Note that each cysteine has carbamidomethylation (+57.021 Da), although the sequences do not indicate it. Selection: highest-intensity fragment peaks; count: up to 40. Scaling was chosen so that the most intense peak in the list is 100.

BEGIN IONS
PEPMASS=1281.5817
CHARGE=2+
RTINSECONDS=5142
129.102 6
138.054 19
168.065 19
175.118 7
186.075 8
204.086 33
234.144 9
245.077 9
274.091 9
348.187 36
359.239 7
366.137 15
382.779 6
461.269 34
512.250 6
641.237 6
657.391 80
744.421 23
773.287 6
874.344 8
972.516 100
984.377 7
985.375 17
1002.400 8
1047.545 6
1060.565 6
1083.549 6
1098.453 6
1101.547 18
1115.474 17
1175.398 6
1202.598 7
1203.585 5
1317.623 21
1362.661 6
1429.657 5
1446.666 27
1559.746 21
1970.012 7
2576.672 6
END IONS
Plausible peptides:
- IDEDGENTQIEDTEPMSPVLNSK via the M+1 peak - 0.90
Molecular formula: C105H169N27O45S
Calculated mass: 2560.1487 Da
Share of listed intensity explained: 75%
Protein: TP53-binding protein 1 (TP53BP1, Q12888)
Protein's organism: Homo sapiens
Precursor neutral mass: 2561.149 Da (M+1 peak)
Order not fixed by the main ion series: I1-N7, P15-M16, P18-V19, S22-K23
Assigned peaks:
129.102  y_1-H2O
234.144  y_2
245.077  DE internal
348.187  y_3
461.269  y_4
512.250  PMSPV internal
641.237  b_6-H2O
657.391  y_6
744.421  y_7
773.287  b_7
874.344  b_8
972.516  y_9
984.377  b_9-H2O
985.375  b_9-NH3
1002.400  b_9
1083.549  y_10-H2O
1098.453  b_10-NH3
1101.547  y_10
1115.474  b_10
1202.598  y_11
1317.623  y_12
1429.657  y_13-NH3
1446.666  y_13
1559.746  y_14

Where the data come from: The specimen is from Homo sapiens. Sample conditions: method: strong cation exchange fractionation; extract: strong cation exchange peptide fraction; fraction: SCX fraction 2. Cleaved with trypsin. Fragmentation mode: HCD.